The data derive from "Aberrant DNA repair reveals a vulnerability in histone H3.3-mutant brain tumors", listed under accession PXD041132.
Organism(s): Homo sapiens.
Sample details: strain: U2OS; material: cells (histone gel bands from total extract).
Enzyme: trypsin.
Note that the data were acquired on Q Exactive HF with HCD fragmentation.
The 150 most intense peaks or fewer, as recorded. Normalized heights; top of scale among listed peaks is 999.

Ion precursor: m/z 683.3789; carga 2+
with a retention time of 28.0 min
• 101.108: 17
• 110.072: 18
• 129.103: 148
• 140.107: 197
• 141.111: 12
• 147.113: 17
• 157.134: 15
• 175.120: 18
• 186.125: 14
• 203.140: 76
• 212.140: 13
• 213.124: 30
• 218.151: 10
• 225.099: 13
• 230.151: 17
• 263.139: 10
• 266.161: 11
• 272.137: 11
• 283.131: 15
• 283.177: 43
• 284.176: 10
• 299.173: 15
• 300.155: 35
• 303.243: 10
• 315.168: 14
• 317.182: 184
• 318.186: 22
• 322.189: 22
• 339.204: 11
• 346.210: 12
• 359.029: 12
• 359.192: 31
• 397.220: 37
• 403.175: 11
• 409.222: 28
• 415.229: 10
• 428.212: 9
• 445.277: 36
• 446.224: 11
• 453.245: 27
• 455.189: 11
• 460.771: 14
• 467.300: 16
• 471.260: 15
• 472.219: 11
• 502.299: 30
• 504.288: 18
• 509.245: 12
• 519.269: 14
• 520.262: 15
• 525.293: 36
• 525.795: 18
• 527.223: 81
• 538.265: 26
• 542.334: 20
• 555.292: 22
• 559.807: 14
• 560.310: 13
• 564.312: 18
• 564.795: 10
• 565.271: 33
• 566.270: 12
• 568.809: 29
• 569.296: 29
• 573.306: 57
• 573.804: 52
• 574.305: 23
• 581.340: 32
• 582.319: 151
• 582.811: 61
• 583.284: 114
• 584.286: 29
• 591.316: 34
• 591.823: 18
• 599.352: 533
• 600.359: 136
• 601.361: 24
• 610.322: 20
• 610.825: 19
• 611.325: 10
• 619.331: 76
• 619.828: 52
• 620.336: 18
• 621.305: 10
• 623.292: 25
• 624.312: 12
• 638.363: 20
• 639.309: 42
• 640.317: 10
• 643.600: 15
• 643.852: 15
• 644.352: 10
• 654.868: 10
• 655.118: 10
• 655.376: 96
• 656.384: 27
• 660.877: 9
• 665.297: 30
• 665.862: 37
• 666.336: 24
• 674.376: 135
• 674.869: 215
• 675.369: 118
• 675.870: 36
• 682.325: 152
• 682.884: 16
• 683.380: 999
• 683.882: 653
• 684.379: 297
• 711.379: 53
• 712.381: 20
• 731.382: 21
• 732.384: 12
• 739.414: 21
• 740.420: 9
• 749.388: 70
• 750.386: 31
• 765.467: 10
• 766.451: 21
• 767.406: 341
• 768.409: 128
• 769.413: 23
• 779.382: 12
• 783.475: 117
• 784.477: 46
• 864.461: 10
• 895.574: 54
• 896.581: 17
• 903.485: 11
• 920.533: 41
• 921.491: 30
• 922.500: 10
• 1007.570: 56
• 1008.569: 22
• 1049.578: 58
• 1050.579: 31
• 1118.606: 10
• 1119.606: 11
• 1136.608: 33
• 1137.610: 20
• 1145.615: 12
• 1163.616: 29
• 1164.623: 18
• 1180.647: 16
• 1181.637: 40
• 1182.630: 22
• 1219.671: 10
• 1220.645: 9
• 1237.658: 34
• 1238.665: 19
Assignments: no ion series assigned
Possible sequences: no peptide assigned